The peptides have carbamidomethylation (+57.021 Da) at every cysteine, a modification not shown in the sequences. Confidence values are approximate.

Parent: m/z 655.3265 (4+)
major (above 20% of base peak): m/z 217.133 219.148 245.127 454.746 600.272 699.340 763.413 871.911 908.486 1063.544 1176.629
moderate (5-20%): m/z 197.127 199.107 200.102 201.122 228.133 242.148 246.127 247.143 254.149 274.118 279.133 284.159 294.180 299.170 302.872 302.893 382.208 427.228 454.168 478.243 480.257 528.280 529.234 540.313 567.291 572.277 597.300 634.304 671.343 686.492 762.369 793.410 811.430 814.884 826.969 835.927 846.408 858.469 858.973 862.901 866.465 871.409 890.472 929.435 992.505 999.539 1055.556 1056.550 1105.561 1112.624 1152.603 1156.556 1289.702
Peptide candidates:
- ERENAVFTVELSHDNIPVSWFK picked at isotope +1 (confidence 80%)
Precursor neutral mass: 2617.277 Da (M+1 peak)
Peak identities:
284.16 → int. PVS
294.18 → y2
382.21 → y6 2+
454.17 → int. SHDN
480.26 → y3
529.23 → b4
567.29 → y4
572.28 → a5
600.27 → b5
671.34 → a6
699.34 → b6
763.41 → y6
835.93 → y14 2+
846.41 → b7
862.90 → b15-NH3 2+
871.41 → b15 2+
871.91 → b15 2+ iso1
1105.56 → y9

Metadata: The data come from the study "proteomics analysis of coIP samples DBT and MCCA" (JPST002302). Organism: Mus musculus. Sample conditions: genotype: wild type; treatment: anti-MCCA antibody pull-down. Enzyme: trypsin. Peptides were fragmented with HCD and the spectra were recorded on Q Exactive.